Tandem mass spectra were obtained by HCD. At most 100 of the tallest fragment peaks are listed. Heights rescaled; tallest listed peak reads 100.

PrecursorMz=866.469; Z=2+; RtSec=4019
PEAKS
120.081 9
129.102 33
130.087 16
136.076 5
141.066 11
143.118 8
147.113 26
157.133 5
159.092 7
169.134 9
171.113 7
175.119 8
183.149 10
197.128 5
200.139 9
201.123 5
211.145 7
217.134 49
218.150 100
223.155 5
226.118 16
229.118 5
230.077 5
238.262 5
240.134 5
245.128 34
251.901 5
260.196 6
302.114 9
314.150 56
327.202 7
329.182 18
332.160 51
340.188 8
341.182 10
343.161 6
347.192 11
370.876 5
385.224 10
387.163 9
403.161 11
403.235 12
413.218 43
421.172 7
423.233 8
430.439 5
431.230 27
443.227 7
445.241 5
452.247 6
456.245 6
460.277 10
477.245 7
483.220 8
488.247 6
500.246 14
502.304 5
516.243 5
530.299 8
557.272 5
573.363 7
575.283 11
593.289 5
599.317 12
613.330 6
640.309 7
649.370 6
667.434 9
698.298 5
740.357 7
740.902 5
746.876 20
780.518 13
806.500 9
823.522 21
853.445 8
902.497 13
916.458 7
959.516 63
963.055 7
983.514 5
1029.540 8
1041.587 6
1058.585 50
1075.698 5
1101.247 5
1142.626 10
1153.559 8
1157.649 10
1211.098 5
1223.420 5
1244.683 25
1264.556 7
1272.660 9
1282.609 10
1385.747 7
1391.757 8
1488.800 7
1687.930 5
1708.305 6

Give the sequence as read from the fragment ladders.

The precursor, m/z 866.469 with charge state 2+, has neutral mass 1730.923 Da.

y series, read from the C-terminus, beginning at water plus a proton (19.018):
y1 147.113: +128.095 = K
y2 218.150: +71.037 = A
y3 347.192: +129.042 = E
y4 460.277: +113.085 = L/I
y5 573.363: +113.086 = L/I
y(n) 902.497: +329.134 = a stretch that the mass alone does not identify
y(n) 959.516: +57.019 = G
y(n) 1058.585: +99.069 = V
y(n) 1157.649: +99.064 = V
y(n) 1244.683: +87.034 = S
y(n) 1391.757: +147.074 = F
y(n) 1488.800: +97.043 = P
Step from the last y ion to MH+: 243.13 = a gap, perhaps D + K, or R + S

b ladder, read from the N-terminal end, beginning with a proton (1.007):
b(n) 341.182: +340.175 = a stretch that the mass alone does not identify
b(n) 488.247: +147.065 = F
b(n) 575.283: +87.036 = S
b(n) 1272.660: +697.377 = a stretch that the mass alone does not identify
b(n) 1385.747: +113.087 = L/I
Gap from the last b ion to MH+ - H2O: 328.17 = a stretch that the mass alone does not identify

Putting the steps together: <243.13>PFSVVG<329.134>LLEAK. This is not a full sequence. Each L may be isoleucine.

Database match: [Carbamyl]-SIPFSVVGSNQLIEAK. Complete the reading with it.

243.13 = [Carbamyl]-SI (calculated 243.122)
329.134 = SNQ (calculated 329.134)
Total: 1730.920 Da calculated, 1730.923 Da from the precursor.

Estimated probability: 99%
Peak labels:
147.113,y1
218.150,y2
347.192,y3
460.277,y4
573.363,y5
902.497,y8
959.516,y9
1058.585,y10
1157.649,y11
1244.683,y12
1391.757,y13
1488.800,y14
341.182,b3
488.247,b4
575.283,b5
1272.660,b12
1385.747,b13
129.102,y1-18
130.087,y1-17
200.139,y2-18
201.123,y2-17
329.182,y3-18
226.118,b2-18
557.272,b5-18
314.150,int(PFS-18)
332.160,int(PFS)
387.163,int(GSNQ)
431.230,int(PFSV)
443.227,int(SNQL)
445.241,int(IPFS)
530.299,int(PFSVV)
120.081,imm(F)